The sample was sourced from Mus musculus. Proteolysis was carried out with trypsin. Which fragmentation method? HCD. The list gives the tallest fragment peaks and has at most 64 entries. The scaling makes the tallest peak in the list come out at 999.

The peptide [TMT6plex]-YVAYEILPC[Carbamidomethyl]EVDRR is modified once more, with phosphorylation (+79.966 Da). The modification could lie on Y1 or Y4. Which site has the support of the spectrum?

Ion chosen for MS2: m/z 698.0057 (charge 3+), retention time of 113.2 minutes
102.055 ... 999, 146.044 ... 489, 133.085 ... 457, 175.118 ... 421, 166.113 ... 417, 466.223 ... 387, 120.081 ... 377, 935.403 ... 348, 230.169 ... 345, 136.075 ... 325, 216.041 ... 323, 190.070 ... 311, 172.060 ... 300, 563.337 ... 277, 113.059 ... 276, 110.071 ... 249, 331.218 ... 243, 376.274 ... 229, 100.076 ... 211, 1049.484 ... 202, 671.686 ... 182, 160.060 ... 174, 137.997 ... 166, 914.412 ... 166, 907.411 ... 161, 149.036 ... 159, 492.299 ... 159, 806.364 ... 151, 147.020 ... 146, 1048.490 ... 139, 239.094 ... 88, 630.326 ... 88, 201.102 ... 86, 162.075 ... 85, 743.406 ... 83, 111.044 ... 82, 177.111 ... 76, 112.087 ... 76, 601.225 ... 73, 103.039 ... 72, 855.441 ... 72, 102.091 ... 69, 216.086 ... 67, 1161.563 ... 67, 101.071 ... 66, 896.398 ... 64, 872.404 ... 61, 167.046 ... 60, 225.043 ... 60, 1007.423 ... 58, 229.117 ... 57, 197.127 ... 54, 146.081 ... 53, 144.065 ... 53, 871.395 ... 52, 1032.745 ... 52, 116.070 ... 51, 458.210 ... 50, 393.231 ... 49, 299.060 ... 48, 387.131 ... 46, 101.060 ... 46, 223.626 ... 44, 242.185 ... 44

The assignment to Y4 agrees with b1 at 393.231, b2 at 492.299 and b3 at 563.337, while the assignment to Y1 does not. Y4 bears the modification, and the peptide is [TMT6plex]-YVAY[Phospho]EILPC[Carbamidomethyl]EVDRR.

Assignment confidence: very high
Assignments:
175.12: y1
331.22: y2
166.11: y2^2
223.63: y3^2
466.22: y7^2
393.23: b1
492.30: b2
563.34: b3
806.36: b4
935.40: b5
1048.49: b6
1161.56: b7
914.41: y7-17
907.41: a5
387.13: internal-PC[Carbamidomethyl]E
601.23: internal-PC[Carbamidomethyl]EVD
102.06: E immonium
112.09: R-17 immonium
136.08: Y immonium
216.04: Y(ph) immonium
230.17: cleaved tag